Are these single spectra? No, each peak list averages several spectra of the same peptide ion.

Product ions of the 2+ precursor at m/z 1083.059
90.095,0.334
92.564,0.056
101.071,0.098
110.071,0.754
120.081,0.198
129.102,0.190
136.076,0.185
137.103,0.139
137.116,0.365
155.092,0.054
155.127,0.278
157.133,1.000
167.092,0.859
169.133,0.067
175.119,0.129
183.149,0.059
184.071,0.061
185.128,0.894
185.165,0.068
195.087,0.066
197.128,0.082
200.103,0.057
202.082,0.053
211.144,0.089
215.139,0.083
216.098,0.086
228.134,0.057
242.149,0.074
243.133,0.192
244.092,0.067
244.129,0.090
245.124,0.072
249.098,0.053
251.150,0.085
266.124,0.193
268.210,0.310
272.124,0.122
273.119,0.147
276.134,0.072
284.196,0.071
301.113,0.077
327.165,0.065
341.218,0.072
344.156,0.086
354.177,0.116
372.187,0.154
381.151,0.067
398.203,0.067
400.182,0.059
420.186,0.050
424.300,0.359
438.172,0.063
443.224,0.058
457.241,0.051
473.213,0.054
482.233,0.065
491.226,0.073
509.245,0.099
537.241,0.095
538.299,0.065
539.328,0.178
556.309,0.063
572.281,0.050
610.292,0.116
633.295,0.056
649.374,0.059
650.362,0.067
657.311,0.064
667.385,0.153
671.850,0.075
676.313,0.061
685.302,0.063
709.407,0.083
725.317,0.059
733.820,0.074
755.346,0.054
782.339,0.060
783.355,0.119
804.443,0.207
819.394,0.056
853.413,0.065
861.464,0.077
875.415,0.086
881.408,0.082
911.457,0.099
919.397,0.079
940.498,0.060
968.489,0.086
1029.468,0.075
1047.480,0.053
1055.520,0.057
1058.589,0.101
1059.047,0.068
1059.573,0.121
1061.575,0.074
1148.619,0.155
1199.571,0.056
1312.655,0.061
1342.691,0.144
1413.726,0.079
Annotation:
- b2 +AI, 185.128
- b3 +V, 284.196
- b4 +G, 341.218
- b7 +SGA, 556.309
- b10 +FAH, 911.457
- b11 +S[Carbamidomethyl], 1055.520
- b13 +SG, 1199.571
- b14 +I, 1312.655
- b17(2+) +H[Carbamidomethyl]QD, 875.415
- y1-H2O, 129.102
- b7-H2O, 538.299
- a2, 157.133
- internal GSG-H2O, 184.071
- internal GSG, 202.082
- internal SGA, 216.098
- internal VGS, 244.129
- internal DGV, 272.124
- internal GSGA, 273.119
- internal GAF, 276.134
- internal QDG, 301.113
- internal QDGV, 400.182
- internal H[Carbamidomethyl]QD, 438.172
- immonium Q, 101.071
- immonium H, 110.071
- immonium F, 120.081
Candidate: AIVGSGAFAHS[Carbamidomethyl]SGIH[Carbamidomethyl]QDGVLK - moderate or AIVGSGAFAHS[Carbamidomethyl]SGIHQD[Carbamidomethyl]GVLK - very weak
From protein: 2-isopropylmalate synthase (leuA, P09151)
Position in protein: 286-306
Species: Escherichia coli

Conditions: Source organism: Escherichia coli. Fragmentation: HCD.